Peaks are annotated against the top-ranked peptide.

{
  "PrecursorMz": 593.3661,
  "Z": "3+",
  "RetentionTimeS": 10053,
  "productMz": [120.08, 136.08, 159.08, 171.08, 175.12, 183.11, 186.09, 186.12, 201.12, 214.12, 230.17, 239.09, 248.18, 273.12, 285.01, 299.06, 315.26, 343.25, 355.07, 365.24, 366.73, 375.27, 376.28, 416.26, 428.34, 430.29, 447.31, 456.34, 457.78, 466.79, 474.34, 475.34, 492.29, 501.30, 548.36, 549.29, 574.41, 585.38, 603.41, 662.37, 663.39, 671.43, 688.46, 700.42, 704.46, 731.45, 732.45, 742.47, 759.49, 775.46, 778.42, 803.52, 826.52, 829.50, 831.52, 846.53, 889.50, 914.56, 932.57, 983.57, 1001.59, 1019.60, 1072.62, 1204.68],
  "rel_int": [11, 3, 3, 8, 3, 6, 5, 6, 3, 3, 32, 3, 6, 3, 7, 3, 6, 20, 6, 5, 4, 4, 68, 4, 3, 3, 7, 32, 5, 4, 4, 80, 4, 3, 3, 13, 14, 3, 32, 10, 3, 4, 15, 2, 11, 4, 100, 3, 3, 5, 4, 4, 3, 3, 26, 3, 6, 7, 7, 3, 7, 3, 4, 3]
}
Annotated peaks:
y1 +K(+229.16): 376.28
y2 +V: 475.34
y3 +V: 574.41
y4 +N: 688.46
y5 +A: 759.49
y6 +S: 846.53
b1 +(+229.16)-L: 343.25
b2 +L: 456.34
b3 +F: 603.41
b4 +E: 732.45
b5 +V: 831.52
b6 +T: 932.57
b7 +S: 1019.60
b9 +AN: 1204.68
y4-NH3: 671.43
y5-NH3: 742.47
y6-NH3: 829.50
b6-H2O: 914.56
b7-H2O: 1001.59
b8-H2O: 1072.62
a1: 315.26
a2: 428.34
a4: 704.46
a5: 803.52
internal-SA: 159.08
internal-VT-H2O: 183.11
internal-AN: 186.09
internal-NV-CO: 186.12
internal-VT: 201.12
internal-NV: 214.12
internal-SAN: 273.12
Imm-F: 120.08
cleaved tag: 230.17
Proposed peptide: (+229.16)-LLFEVTSANVVK(+229.16)
Estimated confidence: confident
Modifications: a TMT 6/10/11-plex tag on the N-terminus and a TMT 6/10/11-plex tag on K12; Mass error: +0.5 ppm; Share of listed intensity explained: 79%; Bonds covered: 11 of 11; Observed mass: 1777.076 Da

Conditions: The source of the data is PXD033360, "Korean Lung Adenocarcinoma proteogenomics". Biological source: Homo sapiens. Sample details: material: lung tissue; clinical group: never-smoker lung adenocarcinoma without EGFR or ALK alteration; extract: tryptic peptides, high-pH reversed-phase fraction, global proteome; fraction: 1. Digestion protease: trypsin. Data were collected with HCD fragmentation on Q Exactive.